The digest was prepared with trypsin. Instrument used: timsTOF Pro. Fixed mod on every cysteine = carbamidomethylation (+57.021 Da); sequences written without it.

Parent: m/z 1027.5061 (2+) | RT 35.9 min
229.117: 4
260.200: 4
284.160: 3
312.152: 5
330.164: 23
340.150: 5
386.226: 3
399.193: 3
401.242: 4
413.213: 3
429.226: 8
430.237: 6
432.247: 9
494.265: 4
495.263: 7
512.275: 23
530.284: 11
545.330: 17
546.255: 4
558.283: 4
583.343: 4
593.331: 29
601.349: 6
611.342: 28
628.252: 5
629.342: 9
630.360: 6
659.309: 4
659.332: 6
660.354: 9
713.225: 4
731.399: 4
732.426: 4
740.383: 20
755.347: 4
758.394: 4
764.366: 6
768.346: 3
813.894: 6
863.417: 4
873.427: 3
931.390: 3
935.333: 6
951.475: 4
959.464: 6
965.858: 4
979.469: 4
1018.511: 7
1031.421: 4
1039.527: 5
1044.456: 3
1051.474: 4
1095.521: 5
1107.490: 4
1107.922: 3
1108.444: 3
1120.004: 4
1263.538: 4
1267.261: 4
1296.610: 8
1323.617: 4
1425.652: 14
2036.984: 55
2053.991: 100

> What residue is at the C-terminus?
Residue: lysine (K).

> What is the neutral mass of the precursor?
2052.998 Da = 2 × (m/z − 1.00728).

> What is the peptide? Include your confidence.
  VETVTVENSGSGYADLGDLK	99%

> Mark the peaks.
2053.991  parent
611.342  b6-H2O
512.275  b5-H2O
330.164  b3
740.383  b7-H2O
545.330  y5
1425.652  y14
530.284  b5
432.247  y4
660.354  y6
629.342  b6
429.226  b4
1296.610  y13
1018.511  parent-H2O²⁺
959.464  b9
1095.521  y11
312.152  b3-H2O
260.200  y2
731.399  y7
401.242  a4
951.475  y9
758.394  b7
1323.617  b13
229.117  b2

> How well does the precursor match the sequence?
Error in ppm: +6.1 (calculated m/z 1027.4998).

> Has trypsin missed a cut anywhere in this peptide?
Missed sites: 0.

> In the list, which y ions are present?
y2, y4, y5, y6, y7, y9, y11, y13 and y14.